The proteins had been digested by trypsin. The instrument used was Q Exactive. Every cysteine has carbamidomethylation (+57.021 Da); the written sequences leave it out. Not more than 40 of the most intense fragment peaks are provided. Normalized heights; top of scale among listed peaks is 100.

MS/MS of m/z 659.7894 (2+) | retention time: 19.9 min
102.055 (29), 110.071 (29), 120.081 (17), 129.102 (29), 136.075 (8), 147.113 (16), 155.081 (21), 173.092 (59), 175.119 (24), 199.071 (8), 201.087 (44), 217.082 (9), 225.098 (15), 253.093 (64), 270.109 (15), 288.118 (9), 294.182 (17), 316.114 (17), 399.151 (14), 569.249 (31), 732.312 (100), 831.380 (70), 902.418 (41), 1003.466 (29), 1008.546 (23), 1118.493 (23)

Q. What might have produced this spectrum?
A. AEDTAVYYCAR (99%)

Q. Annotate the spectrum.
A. imm E (102.055), imm Y (136.075), a2 (173.092), y1 (175.119), internal DT-H2O (199.071), b2 (201.087), internal DT (217.082), a3 (288.118), b3 (316.114), b4-H2O (399.151), y4 (569.249), y5 (732.312), y6 (831.380), y7 (902.418), y8 (1003.466), y9 (1118.493)

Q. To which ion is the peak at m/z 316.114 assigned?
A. The peak at m/z 316.114 is b3: the first 3 residues (AED), charge 1+.

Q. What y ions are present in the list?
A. y1, y4, y5, y6, y7, y8 and y9.

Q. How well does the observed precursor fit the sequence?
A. The deviation from the calculated m/z of 659.7903 is -1.3 ppm.